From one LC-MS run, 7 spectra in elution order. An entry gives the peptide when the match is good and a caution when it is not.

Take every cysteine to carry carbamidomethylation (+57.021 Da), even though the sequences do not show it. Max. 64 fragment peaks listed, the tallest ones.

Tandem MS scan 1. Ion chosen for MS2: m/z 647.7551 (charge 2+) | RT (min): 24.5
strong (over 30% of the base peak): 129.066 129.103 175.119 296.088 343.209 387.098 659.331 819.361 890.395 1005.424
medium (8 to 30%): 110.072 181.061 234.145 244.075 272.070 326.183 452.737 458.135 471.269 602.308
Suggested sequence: ECDACGMQPAR
Confidence: high
Peak identities: 175.119 y1, 272.070 b2-18, 326.183 y3-17, 343.209 y3, 387.098 b3-18, 458.135 b4-18, 471.269 y4, 602.308 y5, 659.331 y6, 819.361 y7, 890.395 y8, 1005.424 y9

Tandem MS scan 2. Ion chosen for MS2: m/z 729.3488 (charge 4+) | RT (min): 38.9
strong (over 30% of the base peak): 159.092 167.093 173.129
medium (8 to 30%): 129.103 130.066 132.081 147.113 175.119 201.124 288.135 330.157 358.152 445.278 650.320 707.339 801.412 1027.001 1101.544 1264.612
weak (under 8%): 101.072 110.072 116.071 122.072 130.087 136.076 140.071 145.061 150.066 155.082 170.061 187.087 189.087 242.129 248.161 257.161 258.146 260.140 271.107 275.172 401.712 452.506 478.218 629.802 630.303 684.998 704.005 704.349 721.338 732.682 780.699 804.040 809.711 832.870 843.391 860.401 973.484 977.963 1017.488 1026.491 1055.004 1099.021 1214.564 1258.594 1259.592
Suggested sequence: SIWTSGSSGPGSASTRHPGSSEPGSDGLQK
Confidence: high
Peak identities: 101.072 immonium Q, 110.072 immonium H, 129.103 y1-18, 130.087 y1-17, 145.061 internal SG, 147.113 y1, 155.082 internal GP, 159.092 immonium W, 173.129 a2, 189.087 internal TS, 201.124 b2, 257.161 y2-18, 258.146 y2-17, 260.140 internal WT-28, 275.172 y2, 288.135 internal WT, 445.278 y4, 629.802 y13(2+), 630.303 y13(2+)+i, 732.682 y23(3+), 780.699 y25(3+), 801.412 y8, 809.711 y26(3+), 843.391 y27(3+), 977.963 y20(2+), 1017.488 y10, 1026.491 y21(2+), 1027.001 y21(2+)+i, 1055.004 y22(2+), 1258.594 y13, 1259.592 y13+i

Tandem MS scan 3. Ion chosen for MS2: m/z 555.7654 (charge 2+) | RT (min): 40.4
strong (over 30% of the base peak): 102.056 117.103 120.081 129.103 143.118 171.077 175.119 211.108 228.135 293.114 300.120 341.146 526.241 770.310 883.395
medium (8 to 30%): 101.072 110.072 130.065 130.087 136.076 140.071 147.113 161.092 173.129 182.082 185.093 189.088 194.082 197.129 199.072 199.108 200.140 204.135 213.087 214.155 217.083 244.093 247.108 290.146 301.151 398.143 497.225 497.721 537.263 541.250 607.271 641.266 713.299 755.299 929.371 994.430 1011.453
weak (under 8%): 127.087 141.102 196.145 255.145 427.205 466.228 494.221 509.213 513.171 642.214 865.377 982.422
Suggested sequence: VQLEDWNGK and a sodium ion in place of a proton (+21.982 Da), position not fixed by the fragments
Confidence: fairly high
Peak identities: 101.072 immonium Q, 102.056 immonium E, 129.103 y1-18, 130.087 y1-17, 147.113 y1, 200.140 a2, 204.135 y2, 211.108 b2-17, 228.135 b2, 301.151 y3-17, 497.225 y8-18(2+), 497.721 y8-17(2+), 607.271 b5, 641.266 y5, 770.310 y6, 865.377 y7-18, 883.395 y7, 994.430 y8-17, 1011.453 y8

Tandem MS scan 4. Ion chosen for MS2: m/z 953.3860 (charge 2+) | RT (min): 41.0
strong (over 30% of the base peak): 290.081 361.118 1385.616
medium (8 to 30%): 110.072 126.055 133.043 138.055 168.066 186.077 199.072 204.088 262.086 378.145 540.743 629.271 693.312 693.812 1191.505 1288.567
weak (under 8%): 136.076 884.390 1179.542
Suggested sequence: CEACPPGYSGPTHEGVGM
Confidence: fairly high
Peak identities: 110.072 immonium H, 133.043 a1, 136.076 immonium Y, 262.086 a2, 290.081 b2, 361.118 b3, 629.271 y6, 693.312 y14(2+), 693.812 y14(2+)+i, 884.390 y9, 1191.505 y12, 1288.567 y13, 1385.616 y14

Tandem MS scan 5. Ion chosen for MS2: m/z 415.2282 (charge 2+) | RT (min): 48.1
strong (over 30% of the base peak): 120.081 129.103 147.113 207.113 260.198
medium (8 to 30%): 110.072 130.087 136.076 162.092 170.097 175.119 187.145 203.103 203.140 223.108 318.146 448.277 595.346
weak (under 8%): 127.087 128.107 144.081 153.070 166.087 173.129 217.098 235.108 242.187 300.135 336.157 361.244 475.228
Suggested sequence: SFFSTLK
Confidence: high
Peak identities: 120.081 immonium F, 129.103 y1-18, 130.087 y1-17, 147.113 y1, 207.113 a2, 217.098 b2-18, 235.108 b2, 242.187 y2-18, 260.198 y2, 318.146 internal FST-18, 336.157 internal FST, 361.244 y3, 448.277 y4, 595.346 y5

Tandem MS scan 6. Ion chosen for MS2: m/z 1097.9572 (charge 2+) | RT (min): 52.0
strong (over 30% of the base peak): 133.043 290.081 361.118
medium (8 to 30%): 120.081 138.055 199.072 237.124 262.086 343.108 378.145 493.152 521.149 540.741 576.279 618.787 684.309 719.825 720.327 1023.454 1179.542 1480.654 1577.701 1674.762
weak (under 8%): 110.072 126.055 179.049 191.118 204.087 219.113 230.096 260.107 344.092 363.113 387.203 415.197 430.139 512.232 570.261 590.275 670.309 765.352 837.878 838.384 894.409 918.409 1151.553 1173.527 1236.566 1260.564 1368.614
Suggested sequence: CEACPPGYSGPTHEGVGMAFA
Confidence: fairly high
Peak identities: 110.072 immonium H, 120.081 immonium F, 133.043 a1, 219.113 y2-18, 237.124 y2, 260.107 internal GMA, 262.086 a2, 290.081 b2, 343.108 b3-18, 361.118 b3, 415.197 internal PPGY, 493.152 a4, 521.149 b4, 837.878 y17(2+), 838.384 y17(2+)+i, 918.409 y9, 1173.527 y12, 1260.564 y13, 1480.654 y15, 1577.701 y16, 1674.762 y17

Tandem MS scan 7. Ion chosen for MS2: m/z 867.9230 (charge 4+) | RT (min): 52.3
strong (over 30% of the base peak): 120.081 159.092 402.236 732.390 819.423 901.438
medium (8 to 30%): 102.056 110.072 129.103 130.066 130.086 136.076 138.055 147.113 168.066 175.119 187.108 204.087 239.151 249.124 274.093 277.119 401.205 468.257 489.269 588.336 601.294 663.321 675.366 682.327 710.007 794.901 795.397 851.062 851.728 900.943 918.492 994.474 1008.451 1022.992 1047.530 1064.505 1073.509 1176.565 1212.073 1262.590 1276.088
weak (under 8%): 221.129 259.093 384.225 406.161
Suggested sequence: VRPDSSGHGN(+0.98)TRPINPDWGTFEEVSGSVSPGTK
Confidence: medium
Not ruled out: VRPDSSGHGNTRPIN(+0.98)PDWGTFEEVSGSVSPGTK - very low
Same sequence; the site is what is uncertain.
Peak identities under the best match: 102.056 immonium E, 110.072 immonium H, 120.081 immonium F, 129.103 y1-18, 130.086 y1-17, 147.113 y1, 159.092 immonium W, 187.108 internal VS, 221.129 internal TF-28, 239.151 b2-17, 249.124 internal TF, 259.093 internal EE, 277.119 internal FE, 384.225 y4-18, 401.205 y9-18(2+), 402.236 y4, 406.161 internal FEE, 468.257 b4, 489.269 y5, 588.336 y6, 601.294 b17(3+), 663.321 b18(3+), 675.366 y7, 682.327 b19(3+), 732.390 y8, 795.397 b15(2+), 819.423 y9, 851.062 b23(3+), 901.438 b17(2+), 918.492 y10, 994.474 b18(2+), 1008.451 b10, 1022.992 b19(2+), 1047.530 y11, 1064.505 b20-18(2+), 1073.509 b20(2+), 1276.088 b23(2+)

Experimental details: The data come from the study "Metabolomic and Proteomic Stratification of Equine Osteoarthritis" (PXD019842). Organism: Equus caballus. Recorded for this sample: material: synovial fluid; extract: ProteoMiner depleted. Digestion was done with trypsin. The mass spectrometer used for acquisition was Q Exactive.